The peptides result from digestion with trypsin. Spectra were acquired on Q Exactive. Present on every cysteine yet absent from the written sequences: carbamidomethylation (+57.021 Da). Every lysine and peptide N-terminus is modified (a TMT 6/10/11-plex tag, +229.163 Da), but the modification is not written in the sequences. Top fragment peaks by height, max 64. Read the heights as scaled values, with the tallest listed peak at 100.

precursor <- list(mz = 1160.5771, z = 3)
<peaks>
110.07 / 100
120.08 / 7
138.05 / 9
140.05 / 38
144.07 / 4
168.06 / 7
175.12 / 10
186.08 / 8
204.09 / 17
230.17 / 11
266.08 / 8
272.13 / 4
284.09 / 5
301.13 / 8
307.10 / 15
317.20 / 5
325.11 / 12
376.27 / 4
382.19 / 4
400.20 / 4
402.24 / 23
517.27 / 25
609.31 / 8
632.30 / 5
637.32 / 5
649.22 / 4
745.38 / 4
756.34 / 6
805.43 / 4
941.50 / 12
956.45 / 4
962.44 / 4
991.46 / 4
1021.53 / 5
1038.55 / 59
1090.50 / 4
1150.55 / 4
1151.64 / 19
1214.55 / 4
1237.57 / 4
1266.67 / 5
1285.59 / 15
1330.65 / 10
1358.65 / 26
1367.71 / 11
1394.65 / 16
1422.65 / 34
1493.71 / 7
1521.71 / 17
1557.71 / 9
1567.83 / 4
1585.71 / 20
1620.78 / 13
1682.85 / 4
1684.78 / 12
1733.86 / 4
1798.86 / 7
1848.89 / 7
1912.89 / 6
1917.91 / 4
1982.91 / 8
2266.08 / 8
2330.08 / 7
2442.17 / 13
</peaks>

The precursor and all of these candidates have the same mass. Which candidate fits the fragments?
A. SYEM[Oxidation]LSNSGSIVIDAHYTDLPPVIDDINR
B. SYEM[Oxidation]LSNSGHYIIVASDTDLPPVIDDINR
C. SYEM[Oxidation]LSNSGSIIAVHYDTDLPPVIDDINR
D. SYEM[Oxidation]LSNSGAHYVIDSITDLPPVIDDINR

Result: D, SYEM[Oxidation]LSNSGAHYVIDSITDLPPVIDDINR.

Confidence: very high, 99%
Fragment annotation: immonium H 110.07, y1 175.12, cleaved tag 230.17, y2-NH3 272.13, int(HY) 301.13, b1 317.20, int(HYV) 400.20, y3 402.24, y4 517.27, b3 609.31, y5 632.30, int(PPVIDD) 637.32, y6 745.38, b4 756.34, b5-CH4SO 805.43, y8 941.50, b6 956.45, b16-H2O(2+) 991.46, y9-NH3 1021.53, y9 1038.55, b9-CH4SO 1150.55, y10 1151.64, b9 1214.55, y11 1266.67, b10 1285.59, b11-CH4SO 1358.65, y12 1367.71, a11 1394.65, b11 1422.65, b12-CH4SO 1521.71, a12 1557.71, y14 1567.83, b12 1585.71, b13-CH4SO 1620.78, y15 1682.85, b13 1684.78, b14-CH4SO 1733.86, b15-CH4SO 1848.89, b15 1912.89, b20 2442.17